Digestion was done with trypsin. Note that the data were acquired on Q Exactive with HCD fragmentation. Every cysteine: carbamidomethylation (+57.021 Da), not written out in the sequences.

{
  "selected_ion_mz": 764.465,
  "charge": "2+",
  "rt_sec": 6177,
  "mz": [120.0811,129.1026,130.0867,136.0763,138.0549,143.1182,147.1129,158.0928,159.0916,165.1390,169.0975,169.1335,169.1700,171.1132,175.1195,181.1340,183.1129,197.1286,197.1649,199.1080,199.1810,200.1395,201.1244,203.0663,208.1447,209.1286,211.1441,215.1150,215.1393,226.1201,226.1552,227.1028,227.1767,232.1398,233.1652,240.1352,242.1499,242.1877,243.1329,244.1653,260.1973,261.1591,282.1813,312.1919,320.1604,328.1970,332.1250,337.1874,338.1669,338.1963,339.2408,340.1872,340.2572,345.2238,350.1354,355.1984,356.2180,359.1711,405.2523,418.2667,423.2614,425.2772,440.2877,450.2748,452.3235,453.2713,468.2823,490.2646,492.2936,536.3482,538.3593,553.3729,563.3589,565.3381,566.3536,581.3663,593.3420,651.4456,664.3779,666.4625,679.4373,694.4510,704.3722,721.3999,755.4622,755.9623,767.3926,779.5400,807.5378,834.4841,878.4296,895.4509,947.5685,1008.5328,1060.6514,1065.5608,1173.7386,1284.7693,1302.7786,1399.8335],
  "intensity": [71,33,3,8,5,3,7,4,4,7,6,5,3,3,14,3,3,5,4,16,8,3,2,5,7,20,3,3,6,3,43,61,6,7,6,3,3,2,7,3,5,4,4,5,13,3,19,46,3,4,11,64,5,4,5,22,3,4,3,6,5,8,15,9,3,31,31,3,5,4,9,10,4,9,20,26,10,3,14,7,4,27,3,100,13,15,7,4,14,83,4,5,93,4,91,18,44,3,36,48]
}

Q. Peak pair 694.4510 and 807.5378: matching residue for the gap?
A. Gap 113.0868: leucine or isoleucine (L/I), residue mass 113.0841.

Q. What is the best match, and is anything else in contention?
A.
#1 KPEILLIGATFIGR (0.99)

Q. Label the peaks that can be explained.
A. 120.08 -> imm(F); 143.12 -> int(IG-CO); 158.09 -> y1-NH3; 171.11 -> int(IG); 175.12 -> y1; 199.11 -> int(PE-CO); 199.18 -> int(IL-CO); 208.14 -> b2-H2O; 209.13 -> b2-NH3; 215.12 -> y2-NH3; 215.14 -> int(EI-CO); 226.16 -> b2; 227.10 -> int(PE); 227.18 -> int(IL); 232.14 -> y2; 233.17 -> int(FI-CO); 242.15 -> int(IGA); 243.13 -> int(EI); 261.16 -> int(FI); 320.16 -> int(ATF); 328.20 -> y3-NH3; 337.19 -> b3-H2O; 340.19 -> int(PEI); 340.26 -> int(ILL); 345.22 -> y3; 355.20 -> b3; 356.22 -> int(EIL); 440.29 -> a4; 450.27 -> b4-H2O; 453.27 -> int(PEIL); 468.28 -> b4; 492.29 -> y4; 553.37 -> a5; 563.36 -> b5-H2O; 566.35 -> int(PEILL); 581.37 -> b5; 593.34 -> y5; 664.38 -> y6; 679.44 -> int(PEILLI); 694.45 -> b6; 704.37 -> y7-NH3; 721.40 -> y7; 755.46 -> p-H2O²⁺; 755.96 -> p-H2O²⁺ 13C; 779.54 -> a7; 807.54 -> b7; 834.48 -> y8; 947.57 -> y9; 1060.65 -> y10; 1173.74 -> y11; 1284.77 -> y12-H2O; 1302.78 -> y12; 1399.83 -> y13

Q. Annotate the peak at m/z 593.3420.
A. The m/z 593.3420 peak is y5, meaning the last 5 residues (TFIGR), charge 1+.

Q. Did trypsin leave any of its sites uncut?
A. No.

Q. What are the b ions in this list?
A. b2, b3, b4, b5, b6 and b7.

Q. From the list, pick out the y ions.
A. y1, y2, y3, y4, y5, y6, y7, y8, y9, y10, y11, y12 and y13.